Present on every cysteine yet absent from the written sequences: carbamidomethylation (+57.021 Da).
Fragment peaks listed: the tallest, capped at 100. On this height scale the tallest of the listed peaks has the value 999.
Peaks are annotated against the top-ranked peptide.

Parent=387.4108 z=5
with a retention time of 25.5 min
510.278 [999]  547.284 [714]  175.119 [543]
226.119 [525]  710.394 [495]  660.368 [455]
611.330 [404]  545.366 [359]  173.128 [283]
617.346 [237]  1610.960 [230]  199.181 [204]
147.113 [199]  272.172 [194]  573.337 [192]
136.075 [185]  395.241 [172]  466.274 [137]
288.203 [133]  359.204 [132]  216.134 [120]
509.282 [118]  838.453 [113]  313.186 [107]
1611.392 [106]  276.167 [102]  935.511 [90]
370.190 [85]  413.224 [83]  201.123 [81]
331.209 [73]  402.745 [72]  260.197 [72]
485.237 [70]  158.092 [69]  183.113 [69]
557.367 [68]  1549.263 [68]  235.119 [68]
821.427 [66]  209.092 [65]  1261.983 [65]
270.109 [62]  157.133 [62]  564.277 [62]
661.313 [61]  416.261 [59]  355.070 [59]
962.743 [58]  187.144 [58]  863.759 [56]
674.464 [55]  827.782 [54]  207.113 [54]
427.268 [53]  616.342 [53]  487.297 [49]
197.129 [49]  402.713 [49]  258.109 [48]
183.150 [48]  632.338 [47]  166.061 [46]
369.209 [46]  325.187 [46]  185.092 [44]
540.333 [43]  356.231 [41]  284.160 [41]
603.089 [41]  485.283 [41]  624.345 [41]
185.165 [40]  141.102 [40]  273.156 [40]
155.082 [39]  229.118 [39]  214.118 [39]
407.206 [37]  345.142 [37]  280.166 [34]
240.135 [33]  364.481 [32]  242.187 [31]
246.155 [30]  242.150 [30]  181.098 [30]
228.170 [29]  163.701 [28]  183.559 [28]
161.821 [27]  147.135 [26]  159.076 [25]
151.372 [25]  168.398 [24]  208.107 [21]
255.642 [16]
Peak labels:
158.092: y1-NH3
175.119: y1
216.134: b2
255.642: y4 2+
270.109: int(GPD)
273.156: b3
276.167: y2
325.187: int(PQV)
356.231: int(NKL)
413.224: y3
427.268: int(ANKL)
485.237: b5
510.278: y4
611.330: y5
710.394: y6
821.427: y7-NH3
838.453: y7
935.511: y8
Peptide matches:
- SKGPDSANKLPQVTPHTR [secure]
Chemical formula: C82H137N27O27
Mass error: -0.1 ppm
Intensity explained: 31%
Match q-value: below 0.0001
Measured neutral mass: 1932.018 Da

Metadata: The sample was prepared from Schistosoma mansoni. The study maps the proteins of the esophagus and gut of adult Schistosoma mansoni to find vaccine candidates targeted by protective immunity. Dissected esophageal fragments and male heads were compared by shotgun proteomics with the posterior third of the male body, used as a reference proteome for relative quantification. Sample details: material: esophageal fragment; time: adult, 45 days after mouse infection. Cleavage enzyme: trypsin.